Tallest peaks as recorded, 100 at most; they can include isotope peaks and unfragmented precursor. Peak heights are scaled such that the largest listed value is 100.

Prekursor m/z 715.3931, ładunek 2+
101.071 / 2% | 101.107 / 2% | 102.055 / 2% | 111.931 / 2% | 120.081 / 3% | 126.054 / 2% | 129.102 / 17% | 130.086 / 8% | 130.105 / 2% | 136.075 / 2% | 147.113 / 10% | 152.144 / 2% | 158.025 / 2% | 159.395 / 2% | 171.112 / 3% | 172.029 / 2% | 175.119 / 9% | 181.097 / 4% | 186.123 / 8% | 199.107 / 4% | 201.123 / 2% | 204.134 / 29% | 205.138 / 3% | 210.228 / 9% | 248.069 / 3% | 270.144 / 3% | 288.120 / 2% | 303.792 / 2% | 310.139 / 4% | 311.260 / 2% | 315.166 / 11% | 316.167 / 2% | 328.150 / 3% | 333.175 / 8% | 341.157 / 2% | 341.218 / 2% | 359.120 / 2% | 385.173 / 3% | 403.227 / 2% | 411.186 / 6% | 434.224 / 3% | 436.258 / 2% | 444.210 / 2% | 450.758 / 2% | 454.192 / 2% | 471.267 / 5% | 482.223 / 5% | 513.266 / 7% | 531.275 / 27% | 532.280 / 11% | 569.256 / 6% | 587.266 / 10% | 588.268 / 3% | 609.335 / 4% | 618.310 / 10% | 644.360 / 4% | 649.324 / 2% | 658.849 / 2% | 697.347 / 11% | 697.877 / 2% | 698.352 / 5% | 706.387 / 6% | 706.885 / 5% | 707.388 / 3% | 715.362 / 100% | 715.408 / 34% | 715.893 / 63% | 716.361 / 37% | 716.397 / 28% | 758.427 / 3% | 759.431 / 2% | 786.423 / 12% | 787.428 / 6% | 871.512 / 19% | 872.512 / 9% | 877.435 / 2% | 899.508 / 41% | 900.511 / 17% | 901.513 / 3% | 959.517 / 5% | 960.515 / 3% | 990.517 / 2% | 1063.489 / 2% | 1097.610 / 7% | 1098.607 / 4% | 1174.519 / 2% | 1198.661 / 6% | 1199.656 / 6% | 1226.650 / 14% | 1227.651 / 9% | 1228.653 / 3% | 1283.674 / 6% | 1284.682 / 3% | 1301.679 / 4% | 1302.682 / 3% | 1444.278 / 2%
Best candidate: LSNRPAFLPTEGK (confidence 99%)
Elemental formula: C64H104N18O19; Monoisotopic mass: 1428.7725 Da; Error: -0.6 ppm; Protein match: Alpha-actinin-1-like (LOC116297027, A0A6P8HXB0); Observed mass: 1428.772 Da; Residues whose order the peaks leave open: P5-F7
Annotated peaks:
  101.107 Imm-K
  102.055 Imm-E
  120.081 Imm-F
  129.102 y1-H2O
  130.086 y1-NH3
  130.105 y1-H2O+i
  147.113 y1
  171.112 int PT-CO
  181.097 int PT-H2O
  186.123 y2-H2O
  199.107 int PT
  201.123 b2
  204.134 y2
  205.138 y2+i
  288.120 int TEG
  310.139 int PTE-H2O
  315.166 b3
  316.167 int PAF
  328.150 int PTE
  333.175 y3
  385.173 int PTEG
  434.224 y4
  471.267 b4
  513.266 y5-H2O
  531.275 y5
  532.280 y5+i
  644.360 y6
  658.849 y12²⁺
  706.387 precursor-H2O²⁺
  706.885 precursor-H2O²⁺+i
  707.388 precursor-H2O²⁺+2i
  758.427 a7
  759.431 a7+i
  786.423 b7
  787.428 b7+i
  871.512 a8
  872.512 a8+i
  899.508 b8
  900.511 b8+i
  901.513 b8+2i
  959.517 y9
  960.515 y9+i
  1097.610 b10
  1098.607 b10+i
  1198.661 a11
  1199.656 a11+i
  1226.650 b11
  1227.651 b11+i
  1228.653 b11+2i
  1283.674 b12
  1284.682 b12+i

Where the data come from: The biological material was derived from Actinia fragacea. The sample: material: nematocysts; extract: SDT buffer protein extract, trypsin digest. The protease here was trypsin. Tandem mass spectra were obtained on Q Exactive HF.